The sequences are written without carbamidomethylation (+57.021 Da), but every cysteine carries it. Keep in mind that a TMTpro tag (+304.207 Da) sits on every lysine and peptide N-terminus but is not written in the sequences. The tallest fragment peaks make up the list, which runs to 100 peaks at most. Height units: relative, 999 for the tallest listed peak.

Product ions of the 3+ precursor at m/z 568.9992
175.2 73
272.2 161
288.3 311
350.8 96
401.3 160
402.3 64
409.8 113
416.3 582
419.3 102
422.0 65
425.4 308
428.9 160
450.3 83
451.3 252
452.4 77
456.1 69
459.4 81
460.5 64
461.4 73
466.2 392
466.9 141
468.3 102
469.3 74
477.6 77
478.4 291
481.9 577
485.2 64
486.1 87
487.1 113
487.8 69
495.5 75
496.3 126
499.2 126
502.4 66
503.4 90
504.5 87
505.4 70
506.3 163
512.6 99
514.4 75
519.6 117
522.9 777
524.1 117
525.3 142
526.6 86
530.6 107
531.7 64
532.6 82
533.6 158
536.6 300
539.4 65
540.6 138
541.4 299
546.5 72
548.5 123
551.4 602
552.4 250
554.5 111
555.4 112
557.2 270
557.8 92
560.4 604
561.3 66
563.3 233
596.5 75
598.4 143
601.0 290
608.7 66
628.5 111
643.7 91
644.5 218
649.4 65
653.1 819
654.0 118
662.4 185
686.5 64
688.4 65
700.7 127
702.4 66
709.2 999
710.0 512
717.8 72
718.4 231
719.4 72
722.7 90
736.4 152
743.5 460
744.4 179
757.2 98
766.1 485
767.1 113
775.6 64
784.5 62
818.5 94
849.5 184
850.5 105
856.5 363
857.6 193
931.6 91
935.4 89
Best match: EGGTSILDNLLLR [fairly high]
Formula: C68[13C]7H130N18[15N]2O24
Theoretical neutral mass: 1703.9742 Da
Precursor error: +0.9 ppm
Bonds covered: 10 of 12
Protein: Atrial natriuretic peptide receptor 2 (NPR2, P20594)
Protein positions: 792-804
Order taken from the database: E1-G3
What each peak is:
mz,ion
175.2,y_1
288.3,y_2
401.3,y_3
514.4,y_4
628.5,y_5
743.5,y_6
856.5,y_7
428.9,y_7 2+
548.5,b_3
649.4,b_4
736.4,b_5
849.5,b_6
425.4,b_6 2+
481.9,b_7 2+
539.4,b_8 2+
596.5,b_9 2+
653.1,b_10 2+
709.2,b_11 2+
766.1,b_12 2+
718.4,b_5-H2O
416.3,b_6-H2O 2+
563.3,precursor-H2O 3+
719.4,b_5-H2O M+1
744.4,y_6 M+1
850.5,b_6 M+1
857.6,y_7 M+1

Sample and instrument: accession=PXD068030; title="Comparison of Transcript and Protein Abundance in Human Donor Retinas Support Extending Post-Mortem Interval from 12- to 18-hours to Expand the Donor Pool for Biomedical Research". Organism(s): Homo sapiens. Experimental condition: material: retina (macular punch inferior to fovea); mixed in multiplex: post-mortem interval 12 h and 18 h, 7 donors; fraction: high pH fraction 29% acetonitrile. The protein sample was treated with trypsin for digestion. Instrument: Orbitrap Eclipse, CID. The fragment scans are low resolution (about ±0.5 m/z).